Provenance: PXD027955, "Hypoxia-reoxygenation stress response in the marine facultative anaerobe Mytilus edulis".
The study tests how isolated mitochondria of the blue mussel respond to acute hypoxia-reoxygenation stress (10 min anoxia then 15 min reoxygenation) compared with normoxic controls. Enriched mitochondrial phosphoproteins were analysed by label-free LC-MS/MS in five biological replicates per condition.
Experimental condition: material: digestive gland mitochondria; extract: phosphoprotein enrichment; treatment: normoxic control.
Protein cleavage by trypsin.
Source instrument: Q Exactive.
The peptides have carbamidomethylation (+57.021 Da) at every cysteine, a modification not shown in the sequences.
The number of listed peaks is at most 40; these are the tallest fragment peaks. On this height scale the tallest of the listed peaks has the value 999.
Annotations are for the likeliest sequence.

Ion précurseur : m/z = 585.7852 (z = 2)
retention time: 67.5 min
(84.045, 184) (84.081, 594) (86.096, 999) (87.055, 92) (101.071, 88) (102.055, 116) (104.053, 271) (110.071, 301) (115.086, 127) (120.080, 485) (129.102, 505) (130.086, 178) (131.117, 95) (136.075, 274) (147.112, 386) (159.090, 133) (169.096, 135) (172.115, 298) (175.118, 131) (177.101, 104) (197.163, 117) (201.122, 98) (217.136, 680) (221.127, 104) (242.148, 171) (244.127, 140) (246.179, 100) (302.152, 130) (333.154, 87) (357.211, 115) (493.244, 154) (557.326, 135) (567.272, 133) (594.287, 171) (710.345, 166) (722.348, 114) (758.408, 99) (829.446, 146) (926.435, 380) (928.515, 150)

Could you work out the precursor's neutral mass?
1169.556 Da, obtained as 2 × (m/z − 1.00728).

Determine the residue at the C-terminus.
K, that is, lysine.

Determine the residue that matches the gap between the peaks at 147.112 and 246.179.
The gap comes to 99.067. The residue that fits is valine (V), residue mass 99.068.

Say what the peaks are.
y1 +K: 147.11
y2 +V: 246.18
y4 +SC: 493.24
y5 +T: 594.29
y6 +Q: 722.35
y8 +GF: 926.44
b3 +MLG: 302.15
y1-H2O: 129.10
y1-NH3: 130.09
a2: 217.14
int. GFQ: 333.15
imm. Q-NH3: 84.05
imm. K-NH3: 84.08
imm. L/I: 86.10
imm. Q: 101.07
imm. M: 104.05
imm. F: 120.08

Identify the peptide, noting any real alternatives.
MLGFQTSCVK
Est. probability: 99%